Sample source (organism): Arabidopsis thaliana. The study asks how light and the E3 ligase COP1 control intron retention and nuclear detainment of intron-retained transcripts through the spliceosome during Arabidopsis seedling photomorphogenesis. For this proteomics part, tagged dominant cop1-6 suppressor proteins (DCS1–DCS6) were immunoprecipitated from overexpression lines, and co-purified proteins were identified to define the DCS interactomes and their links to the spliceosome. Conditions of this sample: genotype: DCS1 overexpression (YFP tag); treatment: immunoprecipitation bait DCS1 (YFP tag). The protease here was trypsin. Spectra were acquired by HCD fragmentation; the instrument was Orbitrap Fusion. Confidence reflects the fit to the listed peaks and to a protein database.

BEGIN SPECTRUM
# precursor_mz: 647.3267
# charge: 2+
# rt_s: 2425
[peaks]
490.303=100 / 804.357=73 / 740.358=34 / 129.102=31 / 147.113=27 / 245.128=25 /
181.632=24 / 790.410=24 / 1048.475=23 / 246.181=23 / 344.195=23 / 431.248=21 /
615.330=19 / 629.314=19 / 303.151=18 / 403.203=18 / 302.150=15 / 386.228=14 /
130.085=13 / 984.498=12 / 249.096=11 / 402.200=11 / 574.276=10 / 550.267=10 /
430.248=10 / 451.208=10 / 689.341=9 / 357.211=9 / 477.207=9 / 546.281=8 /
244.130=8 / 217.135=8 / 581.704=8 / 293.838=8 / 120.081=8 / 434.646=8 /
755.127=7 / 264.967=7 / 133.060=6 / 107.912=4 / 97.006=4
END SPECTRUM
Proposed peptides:
1. KDLM(ox)GGADPFVK: 99%
Chemical formula: C57H92N14O18S; Monoisotopic mass: 1292.6435 Da; Mass error: -3.6 ppm; Bond coverage: 7 of 11; Measured neutral mass: 1292.639 Da
Assigned peaks:
y1 147.113
y2 246.181
y4 490.303
y8 790.410
b2 244.130
b3 357.211
b8 804.357
b9(2+) 451.208
b10 1048.475
b11(2+) 574.276
y1-H2O 129.102
y1-NH3 130.085
b8-CH4SO 740.358
parent-CH4SO(2+) 615.330
internal-PF-CO 217.135
internal-PF 245.128
internal-PFV 344.195
Imm-F 120.081